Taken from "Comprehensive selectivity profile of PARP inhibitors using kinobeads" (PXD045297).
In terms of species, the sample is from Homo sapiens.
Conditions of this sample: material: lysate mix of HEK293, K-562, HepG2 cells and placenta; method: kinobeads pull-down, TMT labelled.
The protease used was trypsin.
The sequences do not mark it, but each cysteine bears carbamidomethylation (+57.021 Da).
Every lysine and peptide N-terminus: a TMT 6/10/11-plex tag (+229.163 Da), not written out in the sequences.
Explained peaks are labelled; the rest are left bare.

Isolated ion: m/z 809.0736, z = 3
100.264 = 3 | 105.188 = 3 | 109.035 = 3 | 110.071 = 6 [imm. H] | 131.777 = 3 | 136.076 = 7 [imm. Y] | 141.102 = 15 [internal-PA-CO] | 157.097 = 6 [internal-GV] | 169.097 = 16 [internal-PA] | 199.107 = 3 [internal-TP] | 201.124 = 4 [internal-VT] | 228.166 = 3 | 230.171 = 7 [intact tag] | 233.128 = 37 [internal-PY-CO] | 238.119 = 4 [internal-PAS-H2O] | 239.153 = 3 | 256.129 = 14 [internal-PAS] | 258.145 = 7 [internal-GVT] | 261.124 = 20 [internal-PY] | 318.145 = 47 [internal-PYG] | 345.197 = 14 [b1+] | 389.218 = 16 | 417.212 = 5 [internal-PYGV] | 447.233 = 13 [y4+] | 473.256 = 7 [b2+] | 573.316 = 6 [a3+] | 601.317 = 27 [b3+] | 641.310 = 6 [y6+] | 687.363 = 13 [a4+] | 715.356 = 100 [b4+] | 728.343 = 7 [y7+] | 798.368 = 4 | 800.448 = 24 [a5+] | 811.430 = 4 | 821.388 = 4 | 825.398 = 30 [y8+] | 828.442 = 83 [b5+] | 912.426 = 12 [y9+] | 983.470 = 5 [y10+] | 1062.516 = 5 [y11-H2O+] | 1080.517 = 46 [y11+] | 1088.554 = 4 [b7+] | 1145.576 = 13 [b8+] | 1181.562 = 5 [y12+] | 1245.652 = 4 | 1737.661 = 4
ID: DQQNLPYGVTPASPSGHSQGR
Est. probability: 0.99
Theoretical neutral mass: 2424.1985 Da
Protein match: Serine/threonine-protein kinase MARK2 (MARK2, Q7KZI7)
Protein positions: 607-627